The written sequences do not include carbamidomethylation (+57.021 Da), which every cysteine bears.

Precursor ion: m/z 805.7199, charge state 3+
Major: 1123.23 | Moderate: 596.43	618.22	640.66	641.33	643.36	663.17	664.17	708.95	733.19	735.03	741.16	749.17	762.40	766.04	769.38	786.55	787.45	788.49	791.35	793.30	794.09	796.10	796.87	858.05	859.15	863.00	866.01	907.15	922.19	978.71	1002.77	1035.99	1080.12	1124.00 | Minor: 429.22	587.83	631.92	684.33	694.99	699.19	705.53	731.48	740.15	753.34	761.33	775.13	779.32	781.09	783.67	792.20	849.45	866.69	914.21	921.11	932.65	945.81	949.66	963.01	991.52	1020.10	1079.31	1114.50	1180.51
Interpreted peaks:
  1123.23 y20^2+
  787.45 a8
  978.71 y17^2+
  922.19 y16^2+
  858.05 y15^2+
  1035.99 y18^2+
  643.36 y12^2+
  849.45 y8
  1079.31 y19^2+
  684.33 b7-NH3
Best hit: AVSSDLQNWEHIDAGETVQSTK
Match confidence: very likely
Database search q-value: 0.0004 | Source protein: DEP domain-containing protein (KP509_23G010000, A0A8T2RXD3) | Position in protein: 168-189 | Precursor neutral mass: 2414.138 Da | Order taken from the database: A1-V2, N8-E10, H11-A14, G15-K22

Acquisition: Derived from Ceratopteris richardii. The protein sample was treated with trypsin for digestion. For these measurements the instrument was Orbitrap Fusion. Fragment m/z values are accurate only to about 0.5.